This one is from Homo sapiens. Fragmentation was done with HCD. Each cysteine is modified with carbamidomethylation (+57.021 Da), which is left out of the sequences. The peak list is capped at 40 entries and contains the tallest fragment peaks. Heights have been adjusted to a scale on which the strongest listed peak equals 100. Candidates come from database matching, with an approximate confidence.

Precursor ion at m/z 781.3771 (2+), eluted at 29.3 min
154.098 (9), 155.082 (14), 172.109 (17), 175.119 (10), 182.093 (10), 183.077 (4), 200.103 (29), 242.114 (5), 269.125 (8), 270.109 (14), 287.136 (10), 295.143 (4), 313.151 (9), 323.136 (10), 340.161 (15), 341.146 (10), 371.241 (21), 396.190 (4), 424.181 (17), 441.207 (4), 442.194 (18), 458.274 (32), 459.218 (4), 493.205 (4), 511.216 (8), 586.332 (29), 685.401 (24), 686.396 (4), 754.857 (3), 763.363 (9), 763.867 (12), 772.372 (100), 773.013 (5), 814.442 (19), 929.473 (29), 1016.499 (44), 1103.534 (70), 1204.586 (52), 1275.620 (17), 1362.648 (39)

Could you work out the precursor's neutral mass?
1560.740 Da, found by subtracting 1.00728 from the m/z and multiplying the difference by 2.

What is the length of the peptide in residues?
15 residues in total.

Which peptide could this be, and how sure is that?
QASATSSDEVQSPVR [very high]

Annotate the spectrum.
175.119 = y1, 371.241 = y3, 458.274 = y4, 586.332 = y5, 685.401 = y6, 814.442 = y7, 929.473 = y8, 1016.499 = y9, 1103.534 = y10, 1204.586 = y11, 1275.620 = y12, 1362.648 = y13, 200.103 = b2, 287.136 = b3, 459.218 = b5, 182.093 = b2-H2O, 183.077 = b2-NH3, 269.125 = b3-H2O, 270.109 = b3-NH3, 340.161 = b4-H2O, 341.146 = b4-NH3, 441.207 = b5-H2O, 442.194 = b5-NH3, 172.109 = a2, 772.372 = parent-H2O^2, 295.143 = internal QSP-H2O, 313.151 = internal QSP

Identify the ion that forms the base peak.
That's parent-H2O^2 at m/z 772.372, in other words the whole peptide after loss of water.

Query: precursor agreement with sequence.
The calculated m/z equals 781.3763; accordingly, the error equals +1.1 ppm.

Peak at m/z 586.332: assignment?
m/z: 586.332 | Ion: y5 | Description: the last 5 residues (QSPVR), charge 1+

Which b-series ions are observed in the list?
b2, b3 and b5.